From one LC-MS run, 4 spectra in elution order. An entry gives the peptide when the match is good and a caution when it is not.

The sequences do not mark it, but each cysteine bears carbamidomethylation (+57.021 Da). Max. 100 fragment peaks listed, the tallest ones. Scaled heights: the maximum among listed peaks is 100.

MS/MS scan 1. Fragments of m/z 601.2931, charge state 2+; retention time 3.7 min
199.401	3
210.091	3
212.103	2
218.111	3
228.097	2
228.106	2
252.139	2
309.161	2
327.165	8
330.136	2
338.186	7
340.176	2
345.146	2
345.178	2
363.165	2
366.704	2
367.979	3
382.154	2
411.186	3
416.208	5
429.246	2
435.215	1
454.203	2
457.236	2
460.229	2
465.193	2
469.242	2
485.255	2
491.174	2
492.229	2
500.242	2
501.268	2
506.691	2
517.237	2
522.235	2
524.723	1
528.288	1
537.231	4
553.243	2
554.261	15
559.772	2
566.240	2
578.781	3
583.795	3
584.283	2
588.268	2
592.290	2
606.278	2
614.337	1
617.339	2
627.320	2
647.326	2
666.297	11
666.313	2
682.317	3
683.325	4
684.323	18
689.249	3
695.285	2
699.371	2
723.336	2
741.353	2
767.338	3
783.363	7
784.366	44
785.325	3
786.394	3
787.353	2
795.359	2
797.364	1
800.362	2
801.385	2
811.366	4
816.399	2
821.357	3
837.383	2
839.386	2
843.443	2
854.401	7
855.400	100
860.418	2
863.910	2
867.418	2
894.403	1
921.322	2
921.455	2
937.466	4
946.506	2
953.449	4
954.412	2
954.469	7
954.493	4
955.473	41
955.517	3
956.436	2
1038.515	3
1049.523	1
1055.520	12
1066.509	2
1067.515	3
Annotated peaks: none
Possible peptides: unidentified

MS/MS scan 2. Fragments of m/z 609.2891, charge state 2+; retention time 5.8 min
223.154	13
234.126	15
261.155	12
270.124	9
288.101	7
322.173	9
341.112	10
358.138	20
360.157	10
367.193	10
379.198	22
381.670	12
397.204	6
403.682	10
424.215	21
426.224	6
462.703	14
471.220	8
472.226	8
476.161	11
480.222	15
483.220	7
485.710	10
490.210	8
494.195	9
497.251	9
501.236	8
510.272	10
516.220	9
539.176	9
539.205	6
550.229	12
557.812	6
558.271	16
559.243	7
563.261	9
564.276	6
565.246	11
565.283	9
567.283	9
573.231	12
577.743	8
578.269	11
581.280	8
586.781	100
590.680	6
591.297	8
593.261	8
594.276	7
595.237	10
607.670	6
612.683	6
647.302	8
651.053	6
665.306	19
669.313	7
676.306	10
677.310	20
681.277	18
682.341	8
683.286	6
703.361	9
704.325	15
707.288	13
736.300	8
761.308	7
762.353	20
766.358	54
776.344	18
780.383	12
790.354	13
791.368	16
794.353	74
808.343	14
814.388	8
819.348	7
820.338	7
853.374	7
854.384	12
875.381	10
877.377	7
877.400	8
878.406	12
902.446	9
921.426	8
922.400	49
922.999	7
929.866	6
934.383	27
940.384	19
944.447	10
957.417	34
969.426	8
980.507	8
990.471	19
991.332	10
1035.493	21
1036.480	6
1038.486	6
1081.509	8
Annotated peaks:
y5 665.31
y6 +E 794.35
b2 +LF 261.16
b3 +Y 424.22
y5-H2O 647.30
y7-NH3 940.38
Possible peptides:
* LFYELEM(ox)EK 30%

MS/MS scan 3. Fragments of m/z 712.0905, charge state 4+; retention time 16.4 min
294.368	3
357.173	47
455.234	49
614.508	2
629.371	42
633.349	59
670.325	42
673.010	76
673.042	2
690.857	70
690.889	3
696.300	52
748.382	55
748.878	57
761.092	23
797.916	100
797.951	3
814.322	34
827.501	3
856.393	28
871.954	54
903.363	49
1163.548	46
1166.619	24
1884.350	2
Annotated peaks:
y5 629.37
y10 1166.62
y11 2+ +V 633.35
y12 2+ +D 690.86
y13 2+ +D 748.38
y14 2+ +V 797.92
b7-NH3 814.32
internal EVQ 357.17
y13 2+ iso1 748.88
Possible peptides:
* DDPEVQFSWFVDDVEVHTAQTKPR 90%
Error: -0.9 ppm
Share of listed intensity explained: 53%

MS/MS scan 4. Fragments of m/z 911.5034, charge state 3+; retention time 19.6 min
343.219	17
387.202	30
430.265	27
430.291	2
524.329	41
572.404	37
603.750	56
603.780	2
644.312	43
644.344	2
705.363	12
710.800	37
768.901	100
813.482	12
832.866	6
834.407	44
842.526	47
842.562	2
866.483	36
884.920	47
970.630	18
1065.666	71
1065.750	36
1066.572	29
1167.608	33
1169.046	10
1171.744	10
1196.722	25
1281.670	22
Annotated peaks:
y4 430.27
y10 1065.67
y11 +M 1196.72
b9 1167.61
b12 2+ +LQQ 768.90
y10-H2O 2+ 524.33
Possible peptides:
* FFDRPFLPFLQQMPLNVVLSPVK 60%

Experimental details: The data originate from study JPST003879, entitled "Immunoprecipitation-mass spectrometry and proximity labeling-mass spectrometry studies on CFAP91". The origin of the sample is Mus musculus. The study asks which proteins interact with or lie close to the radial spoke 3 protein CFAP91 in mouse testis and sperm. Testis lysates from wild-type mice and from Cfap91 knockout mice rescued with a CFAP91-BioID2-3xFLAG transgene were immunoprecipitated with anti-FLAG. Sperm from the same genotypes were biotin-labelled and streptavidin pull-downs were analysed by LC-MS/MS. Conditions of this sample: method: nanoLC-MS/MS, timsTOF Pro. Enzyme: trypsin.